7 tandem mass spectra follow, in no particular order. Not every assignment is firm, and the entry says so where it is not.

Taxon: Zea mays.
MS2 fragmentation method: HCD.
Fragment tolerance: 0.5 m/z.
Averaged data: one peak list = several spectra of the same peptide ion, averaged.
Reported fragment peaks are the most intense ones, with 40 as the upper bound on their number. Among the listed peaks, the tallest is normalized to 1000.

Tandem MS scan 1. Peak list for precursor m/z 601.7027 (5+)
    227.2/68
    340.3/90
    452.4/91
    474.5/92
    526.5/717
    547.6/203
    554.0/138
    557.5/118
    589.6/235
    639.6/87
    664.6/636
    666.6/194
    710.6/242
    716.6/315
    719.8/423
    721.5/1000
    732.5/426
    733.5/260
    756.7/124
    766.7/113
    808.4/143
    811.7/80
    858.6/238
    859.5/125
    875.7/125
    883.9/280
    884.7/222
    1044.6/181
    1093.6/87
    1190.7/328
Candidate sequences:
1) KPM[Oxidation]IPHSEDAVQVTQHFANHFISQAR (90%)
Order not shown by the fragments: K1-P5, H6-D9, A10-Q15, F17-N19, F21-R26
Fragment matches: y(6) 721.5 | b(9)++ 526.5 | y(11)++ 664.6 | y(10) 1190.7 | y(7) 858.6 | y(21)+++ 808.4 | y(7) isotope 859.5 | y(5)-NH3 557.5 | b(14)-H2O++ 766.7

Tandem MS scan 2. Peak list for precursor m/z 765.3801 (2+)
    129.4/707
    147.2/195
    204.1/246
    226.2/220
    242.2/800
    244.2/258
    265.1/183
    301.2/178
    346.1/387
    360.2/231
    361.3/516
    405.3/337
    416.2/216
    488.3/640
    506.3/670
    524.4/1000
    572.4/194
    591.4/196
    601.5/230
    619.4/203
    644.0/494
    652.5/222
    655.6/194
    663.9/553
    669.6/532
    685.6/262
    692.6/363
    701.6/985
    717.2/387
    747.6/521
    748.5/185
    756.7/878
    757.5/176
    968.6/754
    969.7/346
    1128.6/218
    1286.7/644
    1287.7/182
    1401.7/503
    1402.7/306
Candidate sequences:
1) KN[Deamidated]GTC[Carbamidomethyl]PWLRPDGK (99%)
Order not shown by the fragments: P6-W7, P10-D11
Fragment matches: y(12)++ 701.6 | prec-H2O++ 756.7 | y(8) 968.6 | y(11) 1286.7 | b(11)++ 663.9 | y(12) 1401.7 | y(11)++ 644.0 | b(12)++ or y(12)-H2O++ 692.6 | y(8) isotope 969.7 | y(12) isotope 1402.7 | y(6) 685.6 | b(2) 244.2 | y(2) 204.1 | b(2)-H2O 226.2 | y(9) 1128.6 | y(4) 416.2 | y(1) 147.2 | y(5) 572.4 | y(11) isotope 1287.7 | b(3) 301.2

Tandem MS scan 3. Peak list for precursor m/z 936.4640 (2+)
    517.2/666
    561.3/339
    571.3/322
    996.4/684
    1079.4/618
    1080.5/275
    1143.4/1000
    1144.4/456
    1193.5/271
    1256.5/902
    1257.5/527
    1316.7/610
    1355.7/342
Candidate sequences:
1) FNLAAVIFADM[Oxidation]SGTEAAK (60%)
2) none of these (40%)
Fragment matches: y(11) 1143.4 | y(12) 1256.5 | y(10) 996.4 | b(5) 517.2 | y(12) isotope 1257.5 | y(11) isotope 1144.4 | y(13) 1355.7

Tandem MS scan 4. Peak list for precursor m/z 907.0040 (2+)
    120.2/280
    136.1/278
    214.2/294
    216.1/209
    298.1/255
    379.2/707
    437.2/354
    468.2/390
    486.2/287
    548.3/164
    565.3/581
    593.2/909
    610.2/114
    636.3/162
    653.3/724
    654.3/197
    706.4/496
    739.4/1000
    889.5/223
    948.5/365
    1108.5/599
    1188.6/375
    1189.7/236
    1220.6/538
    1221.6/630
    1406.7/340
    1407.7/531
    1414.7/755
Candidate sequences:
1) GVLHWIAEPAPGVEPLK (90%)
Order not shown by the fragments: G1-H4, A7-A10, P11-V13, E14-K17
Fragment matches: y(7) 739.4 | b(5) 593.2 | a(4) 379.2 | a(5) 565.3 | y(12) 1220.6 | b(6) 706.4 | y(4)-H2O 468.2 | y(13) 1406.7 | y(4) 486.2 | y(9)-H2O 889.5

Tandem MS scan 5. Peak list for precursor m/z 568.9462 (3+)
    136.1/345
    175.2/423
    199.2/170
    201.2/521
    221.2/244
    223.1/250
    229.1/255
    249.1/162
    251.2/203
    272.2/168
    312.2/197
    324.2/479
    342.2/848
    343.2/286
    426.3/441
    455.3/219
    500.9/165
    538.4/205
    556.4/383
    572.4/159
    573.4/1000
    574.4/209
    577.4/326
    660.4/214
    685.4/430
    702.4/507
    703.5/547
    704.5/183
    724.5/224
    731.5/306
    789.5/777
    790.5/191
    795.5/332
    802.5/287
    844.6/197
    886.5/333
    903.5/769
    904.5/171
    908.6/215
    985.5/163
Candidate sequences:
1) GFHITFVNSEFNHR (99%)
Order not shown by the fragments: G1-H3
Fragment matches: y(4) 573.4 | b(3) 342.2 | y(6) 789.5 | y(7) 903.5 | b(6) 703.5 | y(5) 702.4 | b(3)-H2O 324.2 | y(3) 426.3 | b(6)-H2O or y(5)-NH3 685.4 | y(1) 175.2 | b(5) 556.4 | b(7) 802.5 | b(4) 455.3 | y(4) isotope 574.4 | b(5)-H2O 538.4 | y(2) 312.2 | y(6) isotope 790.5 | b(6) isotope 704.5 | y(7) isotope 904.5 | y(8)-NH3 or b(9)-H2O 985.5

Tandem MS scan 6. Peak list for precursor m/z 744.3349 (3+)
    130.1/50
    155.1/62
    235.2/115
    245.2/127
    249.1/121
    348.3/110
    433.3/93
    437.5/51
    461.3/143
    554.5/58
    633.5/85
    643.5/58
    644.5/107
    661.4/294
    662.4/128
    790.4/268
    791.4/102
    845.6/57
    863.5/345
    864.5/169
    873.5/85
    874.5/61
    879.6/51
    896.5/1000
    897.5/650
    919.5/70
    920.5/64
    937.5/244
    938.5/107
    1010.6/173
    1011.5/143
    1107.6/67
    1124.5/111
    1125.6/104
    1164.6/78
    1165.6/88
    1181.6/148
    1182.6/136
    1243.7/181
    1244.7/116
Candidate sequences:
1) HQTFFEM[Oxidation]LGNFSFGDYFK (90%)
Order not shown by the fragments: H1-F5, S12-K18
Fragment matches: y(7) 863.5 | b(5) 661.4 | b(6) 790.4 | b(7) 937.5 | y(8) 1010.6 | y(7) isotope 864.5 | y(10) 1181.6 | y(10) isotope 1182.6 | b(5) isotope 662.4 | y(9) 1124.5 | b(7) isotope 938.5 | b(6) isotope 791.4 | a(5) 633.5 | y(10)-NH3 1164.6 | b(7)-H2O 919.5 | b(9) 1107.6 | b(5)-H2O 643.5 | y(7)-H2O 845.6 | y(1)-NH3 130.1

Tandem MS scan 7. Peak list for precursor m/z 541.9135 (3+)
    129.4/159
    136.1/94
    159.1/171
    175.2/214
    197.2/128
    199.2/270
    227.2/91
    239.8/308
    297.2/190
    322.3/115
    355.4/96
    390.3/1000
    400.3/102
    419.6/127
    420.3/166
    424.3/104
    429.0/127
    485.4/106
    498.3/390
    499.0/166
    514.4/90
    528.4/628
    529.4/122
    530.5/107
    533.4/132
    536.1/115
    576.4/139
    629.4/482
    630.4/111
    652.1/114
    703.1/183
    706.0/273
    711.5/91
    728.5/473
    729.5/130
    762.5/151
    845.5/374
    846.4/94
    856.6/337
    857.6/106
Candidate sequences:
1) GRGGWDTDGEDRFR (99%)
From protein: DEAD-box ATP-dependent RNA helicase 3B, chloroplastic (RH3B, A0A1D6LAB7) | Order not shown by the fragments: G1-R2, G4-W5, T7-D8, G9-D11
Fragment matches: y(6)++ 390.3 | b(6) 629.4 | y(8)++ 498.3 | b(8) 845.5 | y(3)++ 239.8 | y(12)++ 706.0 | y(1) 175.2 | imm W 159.1 | y(6)-NH3 762.5 | y(4)-NH3 576.4 | b(2)-NH3 197.2 | y(2) 322.3 | prec-H2O+++ 536.1 | b(12)++ 652.1 | b(6) isotope 630.4 | b(3)++ 136.1 | b(8) isotope 846.4 | b(5) 514.4